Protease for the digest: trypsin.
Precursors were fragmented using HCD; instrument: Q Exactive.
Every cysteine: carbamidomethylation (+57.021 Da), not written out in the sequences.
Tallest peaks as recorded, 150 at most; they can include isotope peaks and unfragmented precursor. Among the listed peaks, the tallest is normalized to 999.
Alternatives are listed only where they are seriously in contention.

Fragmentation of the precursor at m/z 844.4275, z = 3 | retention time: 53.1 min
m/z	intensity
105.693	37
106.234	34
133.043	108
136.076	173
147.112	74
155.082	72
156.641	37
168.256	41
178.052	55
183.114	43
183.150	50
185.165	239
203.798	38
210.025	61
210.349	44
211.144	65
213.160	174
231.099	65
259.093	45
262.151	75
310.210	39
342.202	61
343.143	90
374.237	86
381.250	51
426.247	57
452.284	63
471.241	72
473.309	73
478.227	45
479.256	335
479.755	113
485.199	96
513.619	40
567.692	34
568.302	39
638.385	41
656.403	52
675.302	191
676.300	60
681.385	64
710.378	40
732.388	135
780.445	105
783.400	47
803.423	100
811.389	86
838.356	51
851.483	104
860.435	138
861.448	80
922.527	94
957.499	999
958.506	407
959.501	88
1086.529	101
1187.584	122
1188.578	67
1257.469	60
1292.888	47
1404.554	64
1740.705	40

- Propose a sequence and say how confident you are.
  LVEEPIVAAYCVTEPGAGSDVAGVK (99%)

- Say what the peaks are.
  133.043 (immonium C(cam)); 136.076 (immonium Y); 147.112 (y1+); 155.082 (int(PG)); 183.150 (int(PI-CO)); 185.165 (a2+); 211.144 (int(PI)); 213.160 (b2+); 231.099 (int(TE)); 259.093 (int(EE)); 310.210 (int(PIV)); 342.202 (b3+); 374.237 (y4+); 381.250 (int(PIVA)); 452.284 (int(PIVAA)); 471.241 (b4+); 473.309 (y5+); 479.256 (y11++); 479.755 (y11++ isotope); 485.199 (int(PGAGSD)); 568.302 (b5+); 681.385 (b6+); 732.388 (y8+); 780.445 (b7+); 803.423 (y9+); 851.483 (b8+); 860.435 (y10+); 922.527 (b9+); 957.499 (y11+); 958.506 (y11+ isotope); 959.501 (y11+ 2nd isotope); 1086.529 (y12+); 1187.584 (y13+); 1188.578 (y13+ isotope)